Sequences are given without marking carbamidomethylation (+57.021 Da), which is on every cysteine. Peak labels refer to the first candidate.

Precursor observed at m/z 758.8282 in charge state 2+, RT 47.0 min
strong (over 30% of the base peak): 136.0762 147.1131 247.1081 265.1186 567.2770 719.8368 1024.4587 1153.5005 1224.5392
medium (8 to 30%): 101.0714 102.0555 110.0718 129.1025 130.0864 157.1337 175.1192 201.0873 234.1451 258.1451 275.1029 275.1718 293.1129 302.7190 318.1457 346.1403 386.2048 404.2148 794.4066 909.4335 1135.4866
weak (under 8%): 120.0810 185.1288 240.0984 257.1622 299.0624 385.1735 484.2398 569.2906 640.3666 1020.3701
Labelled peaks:
immonium Q: 101.0714
a1: 102.0555
y1-H2O: 129.1025
y1-NH3: 130.0864
immonium Y: 136.0762
y1: 147.1131
int(AE): 201.0873
y2-H2O: 257.1622
y2-NH3: 258.1451
a2: 265.1186
b2-H2O: 275.1029
y2: 275.1718
b2: 293.1129
b3-H2O: 346.1403
y3-H2O: 386.2048
y3: 404.2148
y4: 567.2770
y6: 794.4066
y7: 909.4335
y8: 1024.4587
y9-H2O: 1135.4866
y9: 1153.5005
y10: 1224.5392
Leading candidate: EYAEDDNIYQ[Deamidated]QK
Confidence in the match: 0.99
Not ruled out: -
PTMs: deamidation on Q10 | Monoisotopic mass: 1515.6365 Da | Mass error: +3.5 ppm | Backbone bonds with an ion: 9 of 11 | Protein: Ubiquitin thioesterase OTUB1 (OTUB1, Q96FW1) | Residues: 60-71 | Neutral mass: 1515.642 Da | Residues whose order the peaks leave open: E1-Y2, N7-I8

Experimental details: Taxonomy: Homo sapiens. Recorded for this sample: material: saliva; clinical group: healthy; fraction: 3. The enzyme used for digestion was trypsin. The experiment used HCD for fragmentation.